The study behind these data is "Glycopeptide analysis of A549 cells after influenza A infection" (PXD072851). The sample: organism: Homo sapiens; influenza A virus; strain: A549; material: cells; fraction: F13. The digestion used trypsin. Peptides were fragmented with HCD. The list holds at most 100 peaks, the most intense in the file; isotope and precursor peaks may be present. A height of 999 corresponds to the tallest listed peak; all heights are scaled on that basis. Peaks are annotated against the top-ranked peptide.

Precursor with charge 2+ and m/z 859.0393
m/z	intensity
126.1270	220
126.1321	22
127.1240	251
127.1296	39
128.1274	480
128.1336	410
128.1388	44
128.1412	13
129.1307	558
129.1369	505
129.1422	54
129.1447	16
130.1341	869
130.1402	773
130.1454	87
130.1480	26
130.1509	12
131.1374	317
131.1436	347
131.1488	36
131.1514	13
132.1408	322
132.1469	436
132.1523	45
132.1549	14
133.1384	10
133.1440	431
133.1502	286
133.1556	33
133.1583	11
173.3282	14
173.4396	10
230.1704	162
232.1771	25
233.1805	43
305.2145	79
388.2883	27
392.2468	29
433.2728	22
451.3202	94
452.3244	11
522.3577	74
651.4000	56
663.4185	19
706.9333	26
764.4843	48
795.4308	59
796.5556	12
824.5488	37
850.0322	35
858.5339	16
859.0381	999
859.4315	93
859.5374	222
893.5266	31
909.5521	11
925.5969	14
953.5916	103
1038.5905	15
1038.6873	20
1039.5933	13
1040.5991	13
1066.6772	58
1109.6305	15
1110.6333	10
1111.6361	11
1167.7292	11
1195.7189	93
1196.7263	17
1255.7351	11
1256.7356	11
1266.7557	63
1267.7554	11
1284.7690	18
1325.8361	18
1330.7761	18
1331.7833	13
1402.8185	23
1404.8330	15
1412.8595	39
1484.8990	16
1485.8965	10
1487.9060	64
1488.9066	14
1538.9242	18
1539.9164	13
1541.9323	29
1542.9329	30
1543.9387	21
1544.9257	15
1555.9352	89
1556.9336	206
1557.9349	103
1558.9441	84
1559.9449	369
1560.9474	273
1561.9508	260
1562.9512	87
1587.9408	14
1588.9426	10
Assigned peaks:
* 126.1270 = reporter
* 126.1321 = reporter
* 127.1240 = reporter
* 127.1296 = reporter
* 128.1274 = reporter
* 128.1336 = reporter
* 128.1388 = reporter
* 128.1412 = reporter
* 129.1307 = reporter
* 129.1369 = reporter
* 129.1422 = reporter
* 129.1447 = reporter
* 130.1341 = reporter
* 130.1402 = reporter
* 130.1454 = reporter
* 130.1480 = reporter
* 131.1374 = reporter
* 131.1436 = reporter
* 131.1488 = reporter
* 131.1514 = reporter
* 132.1408 = reporter
* 132.1469 = reporter
* 132.1523 = reporter
* 132.1549 = reporter
* 133.1384 = reporter
* 133.1440 = reporter
* 133.1502 = reporter
* 133.1556 = reporter
* 305.2145 = whole tag
* 392.2468 = b1
* 451.3202 = y1
* 452.3244 = y1 isotope
* 522.3577 = y2
* 651.4000 = y3
* 663.4185 = y6^2
* 764.4843 = y4
* 796.5556 = a2
* 824.5488 = b2
* 850.0322 = precursor-H2O^2
* 859.0381 = precursor^2
* 859.5374 = precursor^2 isotope
* 893.5266 = y5
* 925.5969 = a3
* 953.5916 = b3
* 1038.6873 = a4
* 1066.6772 = b4
* 1167.7292 = a5
* 1195.7189 = b5
* 1196.7263 = b5 isotope
* 1266.7557 = b6
* 1267.7554 = b6 isotope
* 1325.8361 = y6
Proposed peptides:
1. [TMTpro]-SK[TMTpro]EIEAK[TMTpro] | 0.50
2. [TMTpro]-SK[TMTpro]ELEAK[TMTpro] | 0.50
Neutral mass: 1716.064 Da